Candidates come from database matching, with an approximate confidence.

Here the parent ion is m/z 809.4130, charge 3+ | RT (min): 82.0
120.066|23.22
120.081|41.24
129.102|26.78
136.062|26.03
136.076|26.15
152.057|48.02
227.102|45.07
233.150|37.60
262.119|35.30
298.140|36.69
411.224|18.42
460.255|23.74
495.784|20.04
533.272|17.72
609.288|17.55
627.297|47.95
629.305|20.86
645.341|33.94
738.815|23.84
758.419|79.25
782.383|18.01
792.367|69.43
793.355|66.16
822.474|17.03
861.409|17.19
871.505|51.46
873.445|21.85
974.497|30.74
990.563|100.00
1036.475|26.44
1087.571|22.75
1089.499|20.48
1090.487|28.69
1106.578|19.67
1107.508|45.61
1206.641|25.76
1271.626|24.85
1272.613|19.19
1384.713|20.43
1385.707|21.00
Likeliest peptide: FNTGLGGYPEAITDPAYKGQILT
Confidence: strong, 90%
Theoretical neutral mass: 2425.2165 Da
Precursor error: +0.3 ppm
Intensity explained: 62%
Bonds covered: 9 of 22
Protein: Carbamoyl-phosphate synthase [ammonia], mitochondrial (CPS1, P31327)
Organism: Homo sapiens
Stretches of unproven order: F1-N2, T3-L5, G6-E10, T13-D14, P15-A16, Y17-I21
Ion assignments:
120.066|23.22 y1
120.081|41.24 imm. F
129.102|26.78 none
136.062|26.03 none
136.076|26.15 imm. Y
152.057|48.02 none
227.102|45.07 int(PE)
233.150|37.60 y2
262.119|35.30 b2
298.140|36.69 int(PEA)
411.224|18.42 int(PEAI)
460.255|23.74 int(PAYK)
495.784|20.04 y9++
533.272|17.72 b5
609.288|17.55 none
627.297|47.95 int(PEAITD)
629.305|20.86 b7-H2O
645.341|33.94 none
738.815|23.84 none
758.419|79.25 none
782.383|18.01 none
792.367|69.43 b8-H2O
793.355|66.16 b8-NH3
822.474|17.03 y7
861.409|17.19 none
871.505|51.46 none
873.445|21.85 none
974.497|30.74 none
990.563|100.00 y9
1036.475|26.44 b10
1087.571|22.75 y10-H2O
1089.499|20.48 b11-H2O
1090.487|28.69 b11-NH3
1106.578|19.67 none
1107.508|45.61 b11
1206.641|25.76 y11
1271.626|24.85 none
1272.613|19.19 none
1384.713|20.43 none
1385.707|21.00 none

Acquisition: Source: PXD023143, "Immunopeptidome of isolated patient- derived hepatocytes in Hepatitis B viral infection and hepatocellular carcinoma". The sample comes from Homo sapiens. Conditions of this sample: extract: HLA-I bound peptides (immunoprecipitation). Prep note: protease digestion skipped. Run on Orbitrap Fusion Lumos, fragmented with HCD.